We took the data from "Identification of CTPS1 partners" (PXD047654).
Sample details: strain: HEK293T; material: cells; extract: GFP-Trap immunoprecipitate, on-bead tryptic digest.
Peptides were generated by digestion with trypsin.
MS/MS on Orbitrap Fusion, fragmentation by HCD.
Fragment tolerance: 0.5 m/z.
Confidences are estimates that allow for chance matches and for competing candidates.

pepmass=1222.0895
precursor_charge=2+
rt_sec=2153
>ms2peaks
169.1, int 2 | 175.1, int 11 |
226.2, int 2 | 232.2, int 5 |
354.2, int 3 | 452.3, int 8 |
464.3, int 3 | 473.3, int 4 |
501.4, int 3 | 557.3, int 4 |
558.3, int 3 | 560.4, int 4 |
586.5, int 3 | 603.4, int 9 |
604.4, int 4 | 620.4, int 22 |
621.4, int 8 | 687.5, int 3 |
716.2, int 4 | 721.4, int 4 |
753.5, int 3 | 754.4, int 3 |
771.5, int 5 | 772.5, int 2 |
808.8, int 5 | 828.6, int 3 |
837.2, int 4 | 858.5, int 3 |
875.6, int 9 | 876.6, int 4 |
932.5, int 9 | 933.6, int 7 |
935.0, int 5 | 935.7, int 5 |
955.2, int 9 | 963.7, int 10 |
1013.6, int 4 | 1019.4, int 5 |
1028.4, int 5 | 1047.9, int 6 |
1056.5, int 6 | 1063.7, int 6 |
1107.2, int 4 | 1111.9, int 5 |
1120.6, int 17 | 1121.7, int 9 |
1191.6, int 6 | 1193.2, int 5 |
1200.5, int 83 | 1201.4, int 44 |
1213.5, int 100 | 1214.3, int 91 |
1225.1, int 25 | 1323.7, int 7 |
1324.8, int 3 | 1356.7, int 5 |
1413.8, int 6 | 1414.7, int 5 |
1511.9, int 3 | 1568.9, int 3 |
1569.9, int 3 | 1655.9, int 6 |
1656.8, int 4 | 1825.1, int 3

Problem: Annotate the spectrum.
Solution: 175.1: y(1); 232.2: y(2); 452.3: y(4); 620.4: y(6); 721.4: y(7); 875.6: y(9); 932.5: y(10); 1063.7: y(11); 1120.6: y(12); 687.5: y(14)++; 716.2: y(15)++; 837.2: y(18)++; 935.0: y(20)++; 963.7: y(21)++; 771.5: b(9); 828.6: b(10); 1013.6: b(12); 1323.7: b(15); 1511.9: b(17); 1568.9: b(18); 603.4: y(6)-NH3; 858.5: y(9)-NH3; 1356.7: y(14)-NH3; 1413.8: y(15)-NH3; 1655.9: y(18)-NH3; 501.4: b(6)-NH3; 557.3: b(7)-H2O; 753.5: b(9)-H2O; 754.4: b(9)-NH3; 1213.5: prec-H2O++; 604.4: y(6)-NH3 13C; 621.4: y(6) 13C; 772.5: b(9) 13C; 876.6: y(9) 13C; 1121.7: y(12) 13C; 1324.8: b(15) 13C; 1414.7: y(15)-NH3 13C; 1569.9: b(18) 13C; 1656.8: y(18)-NH3 13C

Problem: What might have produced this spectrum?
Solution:
- FGQGGAGPVGGQGPRGMGPGTPAGYGR: 0.99

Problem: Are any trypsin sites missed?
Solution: Missed cleavage count: 1; located after R15.

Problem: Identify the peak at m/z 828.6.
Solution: For m/z 828.6, the assignment is b(10): the first 10 residues (FGQGGAGPVG), charge 1+.

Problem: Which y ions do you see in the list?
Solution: y1, y2, y4, y6, y7, y9, y10, y11, y12, y14, y15, y18, y20 and y21.

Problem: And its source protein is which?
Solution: Splicing factor, proline- and glutamine-rich (SFPQ, P23246), residues 667 to 693.